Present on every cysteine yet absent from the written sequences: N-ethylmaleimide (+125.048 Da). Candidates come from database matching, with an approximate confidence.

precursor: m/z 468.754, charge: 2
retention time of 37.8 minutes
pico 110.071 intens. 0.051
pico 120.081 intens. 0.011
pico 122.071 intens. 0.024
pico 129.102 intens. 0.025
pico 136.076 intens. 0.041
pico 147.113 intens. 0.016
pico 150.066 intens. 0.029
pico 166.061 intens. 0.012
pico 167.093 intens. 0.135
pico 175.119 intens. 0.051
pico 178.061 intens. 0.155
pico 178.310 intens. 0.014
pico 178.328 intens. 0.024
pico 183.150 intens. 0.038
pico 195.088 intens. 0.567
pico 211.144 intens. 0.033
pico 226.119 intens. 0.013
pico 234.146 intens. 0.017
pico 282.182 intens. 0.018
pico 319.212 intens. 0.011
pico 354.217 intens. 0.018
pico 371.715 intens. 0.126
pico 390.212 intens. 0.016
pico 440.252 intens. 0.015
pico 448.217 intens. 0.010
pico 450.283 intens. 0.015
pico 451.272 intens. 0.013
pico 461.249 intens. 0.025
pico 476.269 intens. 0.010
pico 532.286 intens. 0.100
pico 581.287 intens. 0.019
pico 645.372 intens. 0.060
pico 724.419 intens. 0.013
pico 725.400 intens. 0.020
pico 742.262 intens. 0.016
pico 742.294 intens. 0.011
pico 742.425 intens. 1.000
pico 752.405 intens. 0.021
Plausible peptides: {"GHPLAASGAR": "99%"}
Modifications: none
Monoisotopic mass: 935.4937 Da
Cleavages seen: 6 of 9
Order not shown by the fragments: G1-H2, S7-A9
Explained peaks:
mz,ion
175.119,y1
390.212,y4
461.249,y5
532.286,y6
645.372,y7
742.425,y8
371.715,y8++
195.088,b2
476.269,b5
724.419,y8-H2O
725.400,y8-NH3
167.093,a2
183.150,int. PL-CO
211.144,int. PL
282.182,int. PLA
440.252,int. PLAAS
110.071,imm. H

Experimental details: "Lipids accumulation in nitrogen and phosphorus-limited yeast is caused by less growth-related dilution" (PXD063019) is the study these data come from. Organisms in this study: Yarrowia lipolytica and Rhodotorula toruloides. Experimental condition: strain: IFO0880; material: cells; method: label-free data-dependent acquisition, Orbitrap Fusion Lumos. The peptides come from proteins digested with trypsin. Tandem mass spectra were obtained by HCD.